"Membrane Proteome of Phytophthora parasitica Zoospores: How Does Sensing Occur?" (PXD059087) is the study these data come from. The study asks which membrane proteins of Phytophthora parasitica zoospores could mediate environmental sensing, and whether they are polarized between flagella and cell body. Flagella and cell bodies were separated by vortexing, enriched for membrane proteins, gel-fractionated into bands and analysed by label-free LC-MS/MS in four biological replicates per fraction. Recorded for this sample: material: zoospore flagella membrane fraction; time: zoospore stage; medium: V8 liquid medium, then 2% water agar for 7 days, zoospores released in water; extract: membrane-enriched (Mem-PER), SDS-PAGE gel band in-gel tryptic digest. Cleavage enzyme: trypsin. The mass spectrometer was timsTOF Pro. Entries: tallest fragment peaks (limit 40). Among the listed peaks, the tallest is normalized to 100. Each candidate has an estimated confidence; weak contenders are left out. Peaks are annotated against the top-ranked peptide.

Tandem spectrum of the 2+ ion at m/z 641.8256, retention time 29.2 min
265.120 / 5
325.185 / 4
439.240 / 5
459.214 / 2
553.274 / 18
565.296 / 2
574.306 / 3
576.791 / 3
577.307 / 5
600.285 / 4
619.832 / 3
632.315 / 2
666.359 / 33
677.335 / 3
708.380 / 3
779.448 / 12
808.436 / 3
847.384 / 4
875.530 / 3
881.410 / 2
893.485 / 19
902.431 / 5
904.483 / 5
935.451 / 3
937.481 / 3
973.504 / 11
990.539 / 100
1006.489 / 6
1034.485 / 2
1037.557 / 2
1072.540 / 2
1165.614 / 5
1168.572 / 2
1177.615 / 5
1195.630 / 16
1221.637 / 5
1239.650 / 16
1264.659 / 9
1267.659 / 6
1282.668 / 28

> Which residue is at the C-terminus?
The residue is arginine (R).

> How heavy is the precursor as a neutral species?
Take the m/z, subtract 1.00728, multiply what remains by 2, and you get 1281.637 Da.

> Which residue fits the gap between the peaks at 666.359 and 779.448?
With a residue mass of 113.084, leucine or isoleucine (L/I) matches the gap of 113.089.

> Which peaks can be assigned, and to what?
990.539: y8, 666.359: y5, 893.485: y7, 553.274: y4, 779.448: y6, 973.504: y8-NH3, 265.120: a2, 577.307: y9++, 325.185: int. PNL

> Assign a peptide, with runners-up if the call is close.
EYPNLLNYTR
Confidence: 99%
Not ruled out: none